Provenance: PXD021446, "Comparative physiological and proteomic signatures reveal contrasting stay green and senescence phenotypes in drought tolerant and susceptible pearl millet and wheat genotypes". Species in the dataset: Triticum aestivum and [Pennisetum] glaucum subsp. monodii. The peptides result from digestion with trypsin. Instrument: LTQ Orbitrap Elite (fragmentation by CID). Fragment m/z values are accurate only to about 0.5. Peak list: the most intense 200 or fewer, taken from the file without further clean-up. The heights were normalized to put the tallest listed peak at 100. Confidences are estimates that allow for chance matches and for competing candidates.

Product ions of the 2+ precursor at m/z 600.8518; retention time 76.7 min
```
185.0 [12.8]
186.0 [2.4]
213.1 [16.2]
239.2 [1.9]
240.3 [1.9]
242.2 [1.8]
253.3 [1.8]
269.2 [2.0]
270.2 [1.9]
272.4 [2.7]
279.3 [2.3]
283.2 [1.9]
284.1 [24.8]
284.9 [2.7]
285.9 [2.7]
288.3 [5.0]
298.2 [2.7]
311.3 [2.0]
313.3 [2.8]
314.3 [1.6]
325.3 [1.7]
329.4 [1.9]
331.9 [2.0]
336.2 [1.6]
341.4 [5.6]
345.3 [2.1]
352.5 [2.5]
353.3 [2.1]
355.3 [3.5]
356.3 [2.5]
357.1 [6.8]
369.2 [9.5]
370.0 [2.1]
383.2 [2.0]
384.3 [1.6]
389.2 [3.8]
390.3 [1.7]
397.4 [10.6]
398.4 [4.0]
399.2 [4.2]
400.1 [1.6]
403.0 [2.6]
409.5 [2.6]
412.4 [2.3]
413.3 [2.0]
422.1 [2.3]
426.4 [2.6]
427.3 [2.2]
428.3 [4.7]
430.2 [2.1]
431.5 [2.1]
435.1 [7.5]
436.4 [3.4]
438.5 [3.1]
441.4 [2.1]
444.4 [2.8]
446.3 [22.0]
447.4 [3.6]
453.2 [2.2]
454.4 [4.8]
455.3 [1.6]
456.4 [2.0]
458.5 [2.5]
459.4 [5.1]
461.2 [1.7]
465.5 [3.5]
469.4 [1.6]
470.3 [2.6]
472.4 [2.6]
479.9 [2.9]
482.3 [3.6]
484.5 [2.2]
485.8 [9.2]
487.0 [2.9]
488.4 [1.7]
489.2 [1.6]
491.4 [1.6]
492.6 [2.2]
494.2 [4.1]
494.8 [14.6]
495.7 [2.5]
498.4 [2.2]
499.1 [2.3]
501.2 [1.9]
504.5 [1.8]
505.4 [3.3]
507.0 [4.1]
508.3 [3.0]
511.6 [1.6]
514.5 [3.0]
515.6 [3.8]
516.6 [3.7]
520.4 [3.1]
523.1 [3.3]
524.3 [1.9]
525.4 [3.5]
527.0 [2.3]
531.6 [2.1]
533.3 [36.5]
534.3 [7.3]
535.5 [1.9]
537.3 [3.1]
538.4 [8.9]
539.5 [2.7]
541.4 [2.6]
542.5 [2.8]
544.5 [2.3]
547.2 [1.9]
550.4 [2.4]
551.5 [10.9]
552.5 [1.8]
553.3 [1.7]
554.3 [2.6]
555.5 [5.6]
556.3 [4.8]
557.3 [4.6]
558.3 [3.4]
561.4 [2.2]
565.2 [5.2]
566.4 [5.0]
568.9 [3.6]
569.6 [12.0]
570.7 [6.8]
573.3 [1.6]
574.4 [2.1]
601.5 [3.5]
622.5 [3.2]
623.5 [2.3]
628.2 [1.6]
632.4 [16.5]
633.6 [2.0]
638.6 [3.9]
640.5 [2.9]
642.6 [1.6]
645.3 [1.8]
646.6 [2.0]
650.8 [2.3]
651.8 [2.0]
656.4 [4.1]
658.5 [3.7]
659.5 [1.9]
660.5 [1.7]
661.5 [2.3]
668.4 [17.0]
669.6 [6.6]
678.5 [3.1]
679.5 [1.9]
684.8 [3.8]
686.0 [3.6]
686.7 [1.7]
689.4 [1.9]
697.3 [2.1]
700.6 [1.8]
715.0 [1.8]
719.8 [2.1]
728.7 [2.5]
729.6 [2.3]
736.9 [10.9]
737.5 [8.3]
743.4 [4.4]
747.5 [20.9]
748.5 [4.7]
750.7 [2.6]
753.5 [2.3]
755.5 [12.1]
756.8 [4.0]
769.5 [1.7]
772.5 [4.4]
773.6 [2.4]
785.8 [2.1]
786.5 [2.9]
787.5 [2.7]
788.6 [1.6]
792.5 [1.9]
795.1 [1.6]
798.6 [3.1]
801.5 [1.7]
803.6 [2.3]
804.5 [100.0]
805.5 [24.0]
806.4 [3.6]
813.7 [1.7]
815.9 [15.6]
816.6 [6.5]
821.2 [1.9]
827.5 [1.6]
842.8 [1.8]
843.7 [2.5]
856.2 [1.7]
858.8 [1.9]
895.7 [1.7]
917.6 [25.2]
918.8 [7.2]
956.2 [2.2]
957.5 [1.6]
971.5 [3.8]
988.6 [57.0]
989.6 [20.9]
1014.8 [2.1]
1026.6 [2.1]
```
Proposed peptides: {"VIALGDVSGTIR": "99%"}
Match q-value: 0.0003; Neutral mass: 1199.689 Da; Order taken from the database: V1-I2
Ions assigned: 288.3 = y2, 389.2 = y3, 446.3 = y4, 533.3 = y5, 632.4 = y6, 747.5 = y7, 804.5 = y8, 917.6 = y9, 988.6 = y10, 494.8 = y10^2, 213.1 = b2, 284.1 = b3, 397.4 = b4, 454.4 = b5, 569.6 = b6, 668.4 = b7, 755.5 = b8, 1026.6 = b11, 485.8 = y10-18^2, 436.4 = b5-18, 737.5 = b8-18, 369.2 = a4, 551.5 = y11^2 or b6-18, 398.4 = b4 isotope, 447.4 = y4 isotope, 455.3 = b5 isotope, 534.3 = y5 isotope, 633.6 = y6 isotope, 748.5 = y7 isotope, 805.5 = y8 isotope, 918.8 = y9 isotope, 989.6 = y10 isotope